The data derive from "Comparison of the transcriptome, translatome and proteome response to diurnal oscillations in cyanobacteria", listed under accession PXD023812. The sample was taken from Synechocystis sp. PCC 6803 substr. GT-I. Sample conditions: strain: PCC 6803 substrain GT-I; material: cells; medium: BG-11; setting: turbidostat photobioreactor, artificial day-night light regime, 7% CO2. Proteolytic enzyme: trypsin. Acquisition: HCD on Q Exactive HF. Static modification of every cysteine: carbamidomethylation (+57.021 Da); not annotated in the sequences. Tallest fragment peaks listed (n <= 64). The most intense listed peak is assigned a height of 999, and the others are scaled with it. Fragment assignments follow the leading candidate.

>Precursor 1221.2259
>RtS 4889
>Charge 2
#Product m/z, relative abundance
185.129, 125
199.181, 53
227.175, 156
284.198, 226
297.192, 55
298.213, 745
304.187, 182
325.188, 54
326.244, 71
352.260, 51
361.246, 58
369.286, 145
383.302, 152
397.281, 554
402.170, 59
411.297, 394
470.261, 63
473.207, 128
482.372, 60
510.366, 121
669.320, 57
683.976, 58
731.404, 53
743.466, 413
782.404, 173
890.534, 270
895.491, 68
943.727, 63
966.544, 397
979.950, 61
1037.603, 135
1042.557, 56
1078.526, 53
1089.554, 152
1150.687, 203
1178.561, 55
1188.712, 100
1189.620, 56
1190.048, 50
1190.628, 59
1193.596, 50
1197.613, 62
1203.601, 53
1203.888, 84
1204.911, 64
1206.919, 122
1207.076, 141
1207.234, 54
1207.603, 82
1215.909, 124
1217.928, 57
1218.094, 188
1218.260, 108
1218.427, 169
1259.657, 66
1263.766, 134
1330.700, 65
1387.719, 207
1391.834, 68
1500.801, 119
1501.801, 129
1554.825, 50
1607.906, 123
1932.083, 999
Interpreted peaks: 361.25: y3 | 743.47: y7 | 890.53: y8 | 1037.60: y9 | 1150.69: y10 | 1263.77: y11 | 1391.83: y12 | 1607.91: y14 | 1932.08: y18 | 966.54: y18²⁺ | 227.18: b2 | 298.21: b3 | 411.30: b4 | 510.37: b5 | 199.18: a2 | 383.30: a4 | 482.37: a5 | 185.13: internal LA | 284.20: internal ALV | 325.19: internal PGGI | 397.28: internal LALV
First choice: ILALVPGGISEQILFFPTIATLK, almost certain, 99%
Mods: none
Formula: C118H193N25O30
Monoisotopic mass: 2440.4345 Da
Cleavages seen: 12 of 22
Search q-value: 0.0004
From protein: Slr0606 protein (slr0606, P74753)
Precursor neutral mass: 2440.437 Da